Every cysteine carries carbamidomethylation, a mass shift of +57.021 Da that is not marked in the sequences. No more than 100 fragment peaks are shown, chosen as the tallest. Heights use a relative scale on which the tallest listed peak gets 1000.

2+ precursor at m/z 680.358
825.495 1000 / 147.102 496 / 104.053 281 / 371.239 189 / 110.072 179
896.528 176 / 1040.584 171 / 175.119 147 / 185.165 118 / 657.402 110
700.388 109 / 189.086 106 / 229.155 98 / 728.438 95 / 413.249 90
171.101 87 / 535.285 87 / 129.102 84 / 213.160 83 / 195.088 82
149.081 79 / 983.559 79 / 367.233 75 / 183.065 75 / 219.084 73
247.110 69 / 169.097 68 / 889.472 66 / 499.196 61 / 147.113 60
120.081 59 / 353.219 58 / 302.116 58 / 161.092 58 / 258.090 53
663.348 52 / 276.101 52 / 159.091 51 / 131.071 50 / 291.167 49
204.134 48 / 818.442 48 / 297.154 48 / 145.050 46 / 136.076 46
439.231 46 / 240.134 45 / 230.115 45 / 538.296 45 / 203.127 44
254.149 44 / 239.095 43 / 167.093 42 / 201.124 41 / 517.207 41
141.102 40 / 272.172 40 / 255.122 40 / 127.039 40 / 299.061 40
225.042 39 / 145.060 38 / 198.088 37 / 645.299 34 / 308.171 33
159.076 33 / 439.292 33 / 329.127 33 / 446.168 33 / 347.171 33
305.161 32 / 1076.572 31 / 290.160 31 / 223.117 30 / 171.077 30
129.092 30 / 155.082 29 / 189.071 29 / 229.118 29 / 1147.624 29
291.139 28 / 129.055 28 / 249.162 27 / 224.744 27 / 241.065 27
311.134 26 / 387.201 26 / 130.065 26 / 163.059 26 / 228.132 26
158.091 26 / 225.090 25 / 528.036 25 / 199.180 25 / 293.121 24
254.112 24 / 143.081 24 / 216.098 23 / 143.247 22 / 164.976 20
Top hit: TSMGSAPAGAAAVIR - confident, 99%
Monoisotopic mass: 1358.6976 Da | Explained intensity: 40% | From protein: Ion transport domain-containing protein (CHLRE_02g112200v5, A0A2K3E314) | Species: Chlamydomonas reinhardtii | Order taken from the database: T1-S2, G9-I14
Peak assignments: 104.053 [M immonium], 158.091 [y1-NH3], 161.092 [a2], 171.077 [b2-H2O], 175.119 [y1], 189.086 [b2], 198.088 [int(GSA-H2O)], 216.098 [int(GSA)], 240.134 [int(APA)], 258.090 [int(SMG-H2O)], 276.101 [int(SMG)], 297.154 [int(APAG)], 302.116 [b3-H2O], 413.249 [y9^2+], 439.231 [int(PAGAAA)], 446.168 [b5-H2O], 517.207 [b6-H2O], 657.402 [y7], 728.438 [y8], 825.495 [y9], 896.528 [y10], 983.559 [y11], 1040.584 [y12]

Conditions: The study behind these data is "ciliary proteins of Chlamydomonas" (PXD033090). The analysed material came from Chlamydomonas reinhardtii. The digesting enzyme was trypsin. The fragmentation method was HCD, and the measurements were made on Q Exactive HF.